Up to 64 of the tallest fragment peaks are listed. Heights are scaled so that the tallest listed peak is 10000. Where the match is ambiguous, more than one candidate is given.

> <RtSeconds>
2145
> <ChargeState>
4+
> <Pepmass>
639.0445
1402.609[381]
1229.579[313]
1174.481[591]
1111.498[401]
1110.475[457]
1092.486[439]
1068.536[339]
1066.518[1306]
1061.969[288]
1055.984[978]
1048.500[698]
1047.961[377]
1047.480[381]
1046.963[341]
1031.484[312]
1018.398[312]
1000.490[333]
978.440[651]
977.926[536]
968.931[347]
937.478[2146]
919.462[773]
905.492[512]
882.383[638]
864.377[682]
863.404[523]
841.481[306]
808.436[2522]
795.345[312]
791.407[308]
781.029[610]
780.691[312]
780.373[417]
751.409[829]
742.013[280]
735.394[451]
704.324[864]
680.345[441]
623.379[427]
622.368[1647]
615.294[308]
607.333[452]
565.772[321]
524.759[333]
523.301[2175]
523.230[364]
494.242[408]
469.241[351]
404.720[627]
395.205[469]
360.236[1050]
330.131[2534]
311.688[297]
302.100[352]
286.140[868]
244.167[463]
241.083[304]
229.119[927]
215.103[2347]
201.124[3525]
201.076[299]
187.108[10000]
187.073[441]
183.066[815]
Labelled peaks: {"y3": 360.236, "y4": 523.301, "y5": 622.368, "y5 2+": 311.688, "y6": 751.409, "y7": 808.436, "y7 2+": 404.720, "y8": 937.478, "y8 2+": 469.241, "y9": 1066.518, "y10": 1229.579, "y10 2+": 615.294, "y15 2+": 863.404, "y17 2+": 977.926, "y19 2+": 1055.984, "y19 3+": 704.324, "y20 3+": 742.013, "b2": 215.103, "b3": 330.131, "y7-NH3": 791.407, "y8-H2O": 919.462, "y9-H2O": 1048.500, "y9-H2O 2+": 524.759, "y17-H2O 2+": 968.931, "y19-H2O 2+": 1046.963, "y19-NH3 2+": 1047.480, "b16-H2O 2+": 864.377, "a2": 187.108, "int EG": 187.073, "int DI-CO": 201.124, "int DI": 229.119, "int DIG": 286.140}
Best candidate: DVDIGVNDHGTNSYEEGEVYGRK - secure, 99%
Elemental formula: C107H161N31O42
Precursor neutral mass: 2552.149 Da
Order not shown by the fragments: D1-V2, G5-V6, N7-D8, H9-S13, G21-K23

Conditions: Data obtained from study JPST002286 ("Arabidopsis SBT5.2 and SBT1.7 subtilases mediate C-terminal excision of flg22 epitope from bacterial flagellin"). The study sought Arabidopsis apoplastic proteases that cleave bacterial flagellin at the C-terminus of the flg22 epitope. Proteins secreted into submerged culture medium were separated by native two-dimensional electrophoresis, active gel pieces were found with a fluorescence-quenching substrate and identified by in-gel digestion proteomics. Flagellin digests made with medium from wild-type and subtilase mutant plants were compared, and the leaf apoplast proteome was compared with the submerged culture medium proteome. Sample details: organism: Arabidopsis thaliana; strain: Columbia; material: submerged culture medium; genotype: wild type; medium: B5 liquid medium with 1% sucrose; extract: Lys-C/trypsin digest. For digestion, trypsin was used. Fragment spectra were generated by HCD and measured on Q Exactive.